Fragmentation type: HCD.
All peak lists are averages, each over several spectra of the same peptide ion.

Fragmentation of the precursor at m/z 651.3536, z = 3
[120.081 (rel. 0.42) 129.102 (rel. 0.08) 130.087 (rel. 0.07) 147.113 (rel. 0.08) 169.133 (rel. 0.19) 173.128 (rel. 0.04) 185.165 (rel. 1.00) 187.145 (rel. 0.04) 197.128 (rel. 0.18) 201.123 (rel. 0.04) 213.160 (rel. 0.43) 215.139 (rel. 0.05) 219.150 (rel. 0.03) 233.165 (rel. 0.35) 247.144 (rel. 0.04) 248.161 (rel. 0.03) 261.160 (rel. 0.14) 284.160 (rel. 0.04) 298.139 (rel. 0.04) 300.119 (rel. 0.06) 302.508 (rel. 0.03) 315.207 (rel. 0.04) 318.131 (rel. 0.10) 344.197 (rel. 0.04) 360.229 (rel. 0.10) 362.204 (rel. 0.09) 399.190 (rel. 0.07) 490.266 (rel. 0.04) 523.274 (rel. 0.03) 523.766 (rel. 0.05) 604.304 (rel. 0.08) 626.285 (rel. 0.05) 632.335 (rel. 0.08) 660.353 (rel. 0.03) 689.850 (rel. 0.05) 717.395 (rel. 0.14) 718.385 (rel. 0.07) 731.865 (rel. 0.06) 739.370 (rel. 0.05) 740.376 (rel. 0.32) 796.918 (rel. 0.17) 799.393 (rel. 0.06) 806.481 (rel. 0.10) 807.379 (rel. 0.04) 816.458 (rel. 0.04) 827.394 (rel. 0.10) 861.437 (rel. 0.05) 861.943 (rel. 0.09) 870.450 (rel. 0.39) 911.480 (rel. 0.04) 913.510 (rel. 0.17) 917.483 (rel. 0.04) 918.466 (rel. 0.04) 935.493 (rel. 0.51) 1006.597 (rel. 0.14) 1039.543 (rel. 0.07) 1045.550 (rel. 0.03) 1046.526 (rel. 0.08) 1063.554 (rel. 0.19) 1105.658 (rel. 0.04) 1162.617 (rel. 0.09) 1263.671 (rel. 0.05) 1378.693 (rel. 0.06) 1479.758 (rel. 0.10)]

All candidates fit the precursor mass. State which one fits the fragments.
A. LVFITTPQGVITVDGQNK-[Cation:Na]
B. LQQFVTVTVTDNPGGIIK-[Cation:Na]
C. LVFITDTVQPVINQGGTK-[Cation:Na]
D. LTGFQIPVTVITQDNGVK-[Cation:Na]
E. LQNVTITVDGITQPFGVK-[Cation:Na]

Select C (LVFITDTVQPVINQGGTK-[Cation:Na]).

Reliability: 0.99
Ion assignments: 120.081: immonium F, 169.133: int. PV-CO, 173.128: int. TV-CO, 185.165: a2, 187.145: int. IT-CO, 197.128: int. PV, 201.123: int. TV, 213.160: b2, 215.139: int. IT, 219.150: int. VF-CO, 233.165: int. FI-CO, 247.144: int. VF, 261.160: int. FI, 300.119: int. TDT-H2O, 318.131: int. TDT, 344.197: int. FIT-H2O, 360.229: b3, 362.204: int. FIT, 523.274: y10-H2O 2+, 523.766: y10-NH3 2+, 626.285: y6, 632.335: y12 2+, 689.850: y13 2+, 731.865: y14-NH3 2+, 739.370: y7, 740.376: y14 2+, 796.918: y15 2+, 861.437: y16-H2O 2+, 861.943: y16-NH3 2+, 870.450: y16 2+, 911.480: y17-NH3 2+, 917.483: y9-H2O, 918.466: y9-NH3, 935.493: y9, 1045.550: y10-H2O, 1046.526: y10-NH3, 1063.554: y10, 1162.617: y11, 1263.671: y12, 1378.693: y13, 1479.758: y14